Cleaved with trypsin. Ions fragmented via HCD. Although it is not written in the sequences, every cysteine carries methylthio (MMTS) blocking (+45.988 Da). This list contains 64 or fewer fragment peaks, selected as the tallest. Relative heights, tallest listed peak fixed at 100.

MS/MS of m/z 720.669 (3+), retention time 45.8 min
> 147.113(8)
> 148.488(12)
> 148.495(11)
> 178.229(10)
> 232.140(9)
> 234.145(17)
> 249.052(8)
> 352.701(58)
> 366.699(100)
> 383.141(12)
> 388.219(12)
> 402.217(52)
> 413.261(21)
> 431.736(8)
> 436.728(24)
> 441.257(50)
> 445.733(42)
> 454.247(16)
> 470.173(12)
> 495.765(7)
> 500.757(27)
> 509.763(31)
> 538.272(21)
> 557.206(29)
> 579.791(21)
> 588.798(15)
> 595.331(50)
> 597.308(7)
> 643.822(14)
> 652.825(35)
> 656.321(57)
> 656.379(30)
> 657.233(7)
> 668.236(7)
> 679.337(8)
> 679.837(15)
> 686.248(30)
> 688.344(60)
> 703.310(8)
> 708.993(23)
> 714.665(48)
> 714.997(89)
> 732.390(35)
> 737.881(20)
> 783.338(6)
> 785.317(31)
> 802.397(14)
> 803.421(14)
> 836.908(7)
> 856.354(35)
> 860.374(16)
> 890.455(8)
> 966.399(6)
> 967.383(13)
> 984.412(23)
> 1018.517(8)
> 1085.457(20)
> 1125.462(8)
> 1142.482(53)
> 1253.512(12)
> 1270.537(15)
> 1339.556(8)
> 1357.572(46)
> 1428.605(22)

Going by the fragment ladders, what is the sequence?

The neutral mass of the precursor (m/z 720.669, 3+) is 2158.985 Da.

The y-ion series, read from the C-terminus, with a start of 19.018 (water plus a proton):
y1 147.113: +128.095 = K
y2 234.145: +87.032 = S
y3 383.141: +148.996 = C(+45.99)
y4 470.173: +87.032 = S
y5 557.206: +87.033 = S
y6 686.248: +129.042 = E
y7 785.317: +99.069 = V
y8 856.354: +71.037 = A
y9 984.412: +128.058 = Q
y10 1085.457: +101.045 = T
y11 1142.482: +57.025 = G
y12 1270.537: +128.055 = Q
y13 1357.572: +87.035 = S
y14 1428.605: +71.033 = A
MH+ exceeds the last y ion by 731.39, corresponding to a gap (residues unknown)

Reading from the N-terminal end, the b series starts at a proton (1.007):
b 441.257: +440.250 = a gap (residues unknown)
b 595.331: +154.074 = a gap that fits G + P (order open)
b 732.390: +137.059 = H
b 803.421: +71.031 = A
b 890.455: +87.034 = S
b 1018.517: +128.062 = Q

From these steps alone: [440.250 Da][154.074 Da]HASQGTQAVESSCSK.

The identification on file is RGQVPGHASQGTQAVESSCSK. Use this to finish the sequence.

RGQV weighs 440.250, for the gap of 440.250.
PG weighs 154.074, for the gap of 154.074.
Calculated mass 2158.985 Da; observed 2158.985 Da.

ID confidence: 0.99
Ions assigned:
* 147.11 = y1
* 234.15 = y2
* 366.70 = b7²⁺
* 383.14 = y3
* 402.22 = b8²⁺
* 413.26 = a4
* 436.73 = b9-H2O²⁺
* 441.26 = b4
* 445.73 = b9²⁺
* 470.17 = y4
* 500.76 = b10-H2O²⁺
* 509.76 = b10²⁺
* 538.27 = b11²⁺
* 557.21 = y5
* 579.79 = b12-H2O²⁺
* 588.80 = b12²⁺
* 595.33 = b6
* 643.82 = b13-H2O²⁺
* 652.83 = b13²⁺
* 668.24 = y6-H2O
* 679.34 = b14-H2O²⁺
* 679.84 = b14-NH3²⁺
* 686.25 = y6
* 688.34 = b14²⁺
* 714.67 = precursor-H2O³⁺
* 715.00 = precursor-NH3³⁺
* 732.39 = b7
* 737.88 = b15²⁺
* 783.34 = y15²⁺
* 785.32 = y7
* 802.40 = b16²⁺
* 803.42 = b8
* 836.91 = b17-H2O²⁺
* 856.35 = y8
* 860.37 = y17²⁺
* 890.46 = b9
* 966.40 = y9-H2O
* 967.38 = y9-NH3
* 984.41 = y9
* 1018.52 = b10
* 1085.46 = y10
* 1125.46 = y11-NH3
* 1142.48 = y11
* 1253.51 = y12-NH3
* 1270.54 = y12
* 1339.56 = y13-H2O
* 1357.57 = y13
* 1428.61 = y14